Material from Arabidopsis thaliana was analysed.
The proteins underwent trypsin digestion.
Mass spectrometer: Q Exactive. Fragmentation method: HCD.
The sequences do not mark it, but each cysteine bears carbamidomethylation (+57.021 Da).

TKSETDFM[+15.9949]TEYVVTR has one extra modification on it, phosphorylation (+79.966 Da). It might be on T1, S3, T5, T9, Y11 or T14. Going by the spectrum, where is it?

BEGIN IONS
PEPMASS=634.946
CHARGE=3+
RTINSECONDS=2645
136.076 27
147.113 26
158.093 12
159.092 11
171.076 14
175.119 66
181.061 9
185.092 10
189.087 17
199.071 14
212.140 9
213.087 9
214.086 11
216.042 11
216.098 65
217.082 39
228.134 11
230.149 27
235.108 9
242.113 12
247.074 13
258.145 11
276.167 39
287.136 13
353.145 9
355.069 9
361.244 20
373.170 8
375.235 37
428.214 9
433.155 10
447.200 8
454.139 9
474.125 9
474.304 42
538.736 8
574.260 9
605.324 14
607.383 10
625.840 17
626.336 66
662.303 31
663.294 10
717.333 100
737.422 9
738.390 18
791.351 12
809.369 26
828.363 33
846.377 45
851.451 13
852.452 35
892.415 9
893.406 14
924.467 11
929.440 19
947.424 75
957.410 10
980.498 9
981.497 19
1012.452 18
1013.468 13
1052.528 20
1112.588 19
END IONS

It is on Y11, making the peptide TKSETDFM[+15.9949]TEY[+79.9663]VVTR. The ions y5 at 717.333 and y6 at 846.377 fit Y11 and not T9. Ion(s) y2 at 276.167, y3 at 375.235 and y4 at 474.304: match for Y11, no match for T14. For y5 at 717.333, y6 at 846.377 and y7 at 947.424, Y11 gives a match and placement on T5 gives none.

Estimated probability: 99%
Labelled peaks:
m/z 175.119: y1 +R
m/z 276.167: y2 +T
m/z 375.235: y3 +V
m/z 474.304: y4 +V
m/z 717.333: y5 +Y[+79.9663]
m/z 846.377: y6 +E
m/z 947.424: y7 +T
m/z 230.149: b2 +TK
m/z 159.092: b3++ +S
m/z 662.303: b6 +ETD
m/z 809.369: b7 +F
m/z 158.093: y1-NH3
m/z 828.363: y6-H2O
m/z 212.140: b2-H2O
m/z 428.214: b4-H2O
m/z 791.351: b7-H2O
m/z 189.087: internal SE-CO
m/z 199.071: internal SE-H2O
m/z 217.082: internal SE
m/z 433.155: internal SETD
m/z 474.125: internal TEY[+79.9663]
m/z 136.076: Imm-Y
m/z 216.042: Imm-Y(ph)